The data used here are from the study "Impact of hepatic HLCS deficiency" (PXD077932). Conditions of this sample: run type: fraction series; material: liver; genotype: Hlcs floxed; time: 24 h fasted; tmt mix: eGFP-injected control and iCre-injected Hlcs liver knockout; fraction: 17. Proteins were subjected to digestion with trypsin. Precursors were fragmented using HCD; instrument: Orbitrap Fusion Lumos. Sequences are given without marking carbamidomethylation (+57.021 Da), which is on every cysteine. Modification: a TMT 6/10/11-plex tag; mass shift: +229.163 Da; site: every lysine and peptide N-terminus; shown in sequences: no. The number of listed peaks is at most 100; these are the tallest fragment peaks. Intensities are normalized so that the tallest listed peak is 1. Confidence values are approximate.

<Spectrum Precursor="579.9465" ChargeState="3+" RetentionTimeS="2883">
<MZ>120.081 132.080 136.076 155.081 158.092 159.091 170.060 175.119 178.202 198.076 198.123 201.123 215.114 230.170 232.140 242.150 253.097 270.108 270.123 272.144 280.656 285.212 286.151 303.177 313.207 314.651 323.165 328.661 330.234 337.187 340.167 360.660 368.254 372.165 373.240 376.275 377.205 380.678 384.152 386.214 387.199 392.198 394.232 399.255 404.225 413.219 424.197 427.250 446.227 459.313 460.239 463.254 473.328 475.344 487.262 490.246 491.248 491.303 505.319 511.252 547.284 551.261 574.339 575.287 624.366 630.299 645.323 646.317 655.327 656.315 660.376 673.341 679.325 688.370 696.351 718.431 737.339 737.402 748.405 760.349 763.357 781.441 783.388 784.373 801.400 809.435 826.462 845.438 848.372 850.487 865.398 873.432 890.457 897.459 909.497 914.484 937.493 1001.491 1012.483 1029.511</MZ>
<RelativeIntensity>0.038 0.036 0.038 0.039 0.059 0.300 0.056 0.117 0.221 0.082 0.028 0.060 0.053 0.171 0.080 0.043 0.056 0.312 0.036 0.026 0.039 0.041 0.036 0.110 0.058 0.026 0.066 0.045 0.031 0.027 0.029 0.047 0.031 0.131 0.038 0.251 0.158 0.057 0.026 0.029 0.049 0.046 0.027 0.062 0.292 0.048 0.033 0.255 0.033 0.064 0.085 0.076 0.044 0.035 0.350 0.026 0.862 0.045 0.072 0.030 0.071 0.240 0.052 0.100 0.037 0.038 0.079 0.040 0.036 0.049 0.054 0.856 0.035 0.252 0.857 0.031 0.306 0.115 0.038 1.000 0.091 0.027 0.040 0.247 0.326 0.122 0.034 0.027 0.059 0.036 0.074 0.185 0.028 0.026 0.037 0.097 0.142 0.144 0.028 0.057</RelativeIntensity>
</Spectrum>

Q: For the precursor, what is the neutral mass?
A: In daltons, 1736.818, from (m/z − 1.00728) × 3.

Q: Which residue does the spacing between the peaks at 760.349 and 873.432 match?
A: Taking the difference yields 113.083, in agreement with leucine or isoleucine (L/I), residue mass 113.084.

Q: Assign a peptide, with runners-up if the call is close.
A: M[Oxidation]NPGDLQWM[Oxidation]TAGR
Match confidence: 0.99
Also possible: nothing close

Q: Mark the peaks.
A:
  760.349 b5
  491.248 b2
  696.351 b5-CH4SO
  673.341 y6-CH4SO
  487.262 y5-CH4SO
  801.400 y7-CH4SO
  270.108 int(PGD)
  737.339 y6
  159.091 Imm-W
  404.225 y4
  427.250 b2-CH4SO
  551.261 y5
  873.432 b6
  230.170 whole tag
  377.205 b1
  1001.491 b7
  937.493 b7-CH4SO
  809.435 b6-CH4SO
  175.119 y1
  303.177 y3
  914.484 y8-CH4SO
  232.140 y2
  645.323 b4
  463.254 a2
  865.398 y7
  158.092 y1-NH3
  848.372 y7-NH3
  1029.511 y9-CH4SO
  215.114 y2-NH3
  387.199 y4-NH3
  360.660 y6-NH3^2
  286.151 y3-NH3
  424.197 y7-H2O^2
  511.252 int(PGDLQ)
  386.214 y4-H2O
  845.438 a6
  384.152 int(NPGD)

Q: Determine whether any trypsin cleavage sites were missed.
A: None were missed.

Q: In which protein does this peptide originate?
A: Pirin (Pir, Q9D711), residues 85 to 97; it is shared, with other genes numbering 2.

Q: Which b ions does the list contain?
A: b1, b2, b4, b5, b6 and b7.

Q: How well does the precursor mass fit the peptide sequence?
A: Calculated m/z 579.9465 implies an error of 0.0 ppm.